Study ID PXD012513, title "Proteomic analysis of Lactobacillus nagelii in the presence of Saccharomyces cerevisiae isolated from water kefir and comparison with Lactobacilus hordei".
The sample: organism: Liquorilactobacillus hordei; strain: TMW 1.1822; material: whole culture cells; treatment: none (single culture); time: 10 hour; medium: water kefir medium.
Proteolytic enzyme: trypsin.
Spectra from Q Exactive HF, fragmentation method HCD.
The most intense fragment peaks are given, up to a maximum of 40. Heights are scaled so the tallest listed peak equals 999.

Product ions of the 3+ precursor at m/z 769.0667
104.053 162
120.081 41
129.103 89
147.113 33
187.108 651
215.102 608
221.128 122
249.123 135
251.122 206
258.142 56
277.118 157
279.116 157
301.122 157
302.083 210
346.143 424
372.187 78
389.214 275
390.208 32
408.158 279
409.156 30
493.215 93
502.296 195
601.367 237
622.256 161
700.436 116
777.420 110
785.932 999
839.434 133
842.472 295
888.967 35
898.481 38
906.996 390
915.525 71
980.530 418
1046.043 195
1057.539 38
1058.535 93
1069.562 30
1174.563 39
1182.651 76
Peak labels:
147.113,y1+ +K
389.214,y3+ +NQ
502.296,y4+ +I
601.367,y5+ +V
700.436,y6+ +V
915.525,y8+ +SQ
785.932,y14++
842.472,y15++ +I
906.996,y16++ +E
980.530,y17++ +F
1046.043,y18++ +M
215.102,b2+ +DV
346.143,b3+ +M
493.215,b4+ +F
622.256,b5+ +E
129.103,y1-H2O+
258.142,y2-NH3+
372.187,y3-NH3+
777.420,y14-NH3++
898.481,y16-NH3++
187.108,a2+
249.123,int(FE-CO)
251.122,int(MF-CO)
277.118,int(FE)
279.116,int(MF)
408.158,int(MFE)
104.053,immonium M
120.081,immonium F
Rank 1: DVMFEIPSRTDVSQVVINQK
How sure: 99%
PTMs: none; Precursor mass error: -0.0 ppm; Intensity explained: 87%; Backbone bonds with an ion: 11 of 19; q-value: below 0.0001; Taxon: Liquorilactobacillus hordei; Neutral mass: 2304.178 Da; Stretches of unproven order: D1-V2, P7-V12, S13-Q14, N18-Q19